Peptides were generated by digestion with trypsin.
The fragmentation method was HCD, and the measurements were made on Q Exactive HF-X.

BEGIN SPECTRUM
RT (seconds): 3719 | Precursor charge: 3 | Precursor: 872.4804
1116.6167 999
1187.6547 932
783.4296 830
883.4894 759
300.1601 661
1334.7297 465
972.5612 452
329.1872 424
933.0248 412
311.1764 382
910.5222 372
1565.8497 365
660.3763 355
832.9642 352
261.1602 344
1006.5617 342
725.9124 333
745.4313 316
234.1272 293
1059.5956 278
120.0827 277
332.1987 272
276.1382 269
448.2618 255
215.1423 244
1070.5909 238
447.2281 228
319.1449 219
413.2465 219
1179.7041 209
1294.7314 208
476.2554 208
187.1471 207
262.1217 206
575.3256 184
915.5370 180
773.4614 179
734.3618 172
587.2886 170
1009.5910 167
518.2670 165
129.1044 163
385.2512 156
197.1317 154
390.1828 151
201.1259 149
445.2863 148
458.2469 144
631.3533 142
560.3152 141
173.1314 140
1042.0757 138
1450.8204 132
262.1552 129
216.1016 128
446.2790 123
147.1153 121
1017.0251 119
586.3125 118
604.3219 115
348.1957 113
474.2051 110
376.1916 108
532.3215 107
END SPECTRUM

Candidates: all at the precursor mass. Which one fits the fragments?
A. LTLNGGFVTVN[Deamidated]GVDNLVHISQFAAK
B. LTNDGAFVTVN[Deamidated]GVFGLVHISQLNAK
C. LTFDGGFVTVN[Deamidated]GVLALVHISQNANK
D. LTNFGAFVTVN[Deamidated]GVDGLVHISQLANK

LTNFGAFVTVN[Deamidated]GVDGLVHISQLANK, option D.

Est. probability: 99%
Peaks accounted for: 120.0827: immonium F, 129.1044: y1-H2O+, 147.1153: y1+, 173.1314: internal VT-CO, 187.1471: a2+, 197.1317: b2-H2O+, 201.1259: internal VT, 215.1423: b2+, 216.1016: internal TN, 234.1272: internal NF-CO, 261.1602: y2+, 262.1217: internal NF, 276.1382: internal FGA, 311.1764: b3-H2O+, 319.1449: internal NFG, 329.1872: b3+, 332.1987: y3+, 348.1957: internal FVT, 390.1828: internal NFGA, 445.2863: y4+, 448.2618: a4+, 458.2469: b4-H2O+, 476.2554: b4+, 586.3125: b6-H2O+, 587.2886: b6-NH3+, 604.3219: b6+, 660.3763: y6+, 725.9124: y14++, 734.3618: b7-NH3+, 773.4614: y7+, 783.4296: y15++, 832.9642: y16++, 883.4894: y17++, 910.5222: y8+, 933.0248: y18++, 1006.5617: y19++, 1009.5910: y9+, 1042.0757: y20++, 1070.5909: y21++, 1179.7041: y11+, 1294.7314: y12+, 1450.8204: y14+, 1565.8497: y15+